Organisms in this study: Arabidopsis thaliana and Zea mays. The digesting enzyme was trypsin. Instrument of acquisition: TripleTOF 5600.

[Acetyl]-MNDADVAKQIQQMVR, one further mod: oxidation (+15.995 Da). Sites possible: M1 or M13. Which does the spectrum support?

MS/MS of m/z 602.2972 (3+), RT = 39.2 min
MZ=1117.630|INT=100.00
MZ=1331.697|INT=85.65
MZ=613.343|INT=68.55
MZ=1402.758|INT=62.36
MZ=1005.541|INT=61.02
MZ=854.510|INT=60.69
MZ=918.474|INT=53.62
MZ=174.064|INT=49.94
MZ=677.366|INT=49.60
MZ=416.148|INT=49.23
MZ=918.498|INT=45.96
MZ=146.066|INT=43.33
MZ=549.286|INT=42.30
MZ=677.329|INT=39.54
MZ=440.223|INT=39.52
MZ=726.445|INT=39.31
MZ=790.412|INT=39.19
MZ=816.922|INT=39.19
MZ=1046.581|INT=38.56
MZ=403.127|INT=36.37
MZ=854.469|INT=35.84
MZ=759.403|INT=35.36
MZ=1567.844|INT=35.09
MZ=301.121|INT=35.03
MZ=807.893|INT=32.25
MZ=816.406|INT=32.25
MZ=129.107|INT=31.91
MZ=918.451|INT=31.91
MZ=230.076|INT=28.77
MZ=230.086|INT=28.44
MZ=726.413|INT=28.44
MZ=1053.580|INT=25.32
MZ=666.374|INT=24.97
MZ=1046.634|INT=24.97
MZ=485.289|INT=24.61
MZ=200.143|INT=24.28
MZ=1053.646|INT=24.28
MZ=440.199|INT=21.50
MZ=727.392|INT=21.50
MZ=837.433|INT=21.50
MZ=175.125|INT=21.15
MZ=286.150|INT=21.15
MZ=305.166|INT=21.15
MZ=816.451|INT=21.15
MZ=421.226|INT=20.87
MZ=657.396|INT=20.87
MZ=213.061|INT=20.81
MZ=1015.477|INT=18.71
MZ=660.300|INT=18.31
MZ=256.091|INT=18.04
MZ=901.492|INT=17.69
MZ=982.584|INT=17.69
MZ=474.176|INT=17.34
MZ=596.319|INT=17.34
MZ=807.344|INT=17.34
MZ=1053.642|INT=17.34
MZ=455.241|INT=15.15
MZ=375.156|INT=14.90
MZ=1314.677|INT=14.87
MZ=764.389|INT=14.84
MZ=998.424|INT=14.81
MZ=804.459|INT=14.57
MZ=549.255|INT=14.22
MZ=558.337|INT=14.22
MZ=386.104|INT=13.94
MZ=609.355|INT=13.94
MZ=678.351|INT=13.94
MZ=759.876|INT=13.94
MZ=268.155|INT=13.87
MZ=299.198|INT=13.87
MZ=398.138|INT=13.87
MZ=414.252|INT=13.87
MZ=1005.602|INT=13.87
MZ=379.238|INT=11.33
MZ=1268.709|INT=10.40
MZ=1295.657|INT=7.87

The fragment evidence, y9 at 1117.630, y11 at 1331.697 and y12 at 1402.758, agrees with M13 but not with M1. The site is M13, that is, [Acetyl]-MNDADVAKQIQQM[Oxidation]VR.

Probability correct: 0.99
Interpreted peaks:
y1: 175.125
y3: 421.226
y4: 549.286
y5: 677.329
y6: 790.412
y7: 918.474
y8: 1046.581
y9: 1117.630
y11: 1331.697
y11++: 666.374
y12: 1402.758
y13++: 759.403
y14++: 816.406
b1: 174.064
b3: 403.127
b4: 474.176
b9: 1015.477
y4-CH4SO: 485.289
y5-CH4SO: 613.343
y5-NH3: 660.300
y7-NH3: 901.492
y8-CH4SO: 982.584
y11-NH3: 1314.677
y13-CH4SO++: 727.392
y14-CH4SO: 1567.844
y14-NH3++: 807.893
b3-NH3: 386.104
b9-NH3: 998.424
b14-NH3++: 807.344
a1: 146.066
precursor-H2O+++: 596.319
int(NDA): 301.121
int(NDAD): 416.148
y14++ isotope: 816.922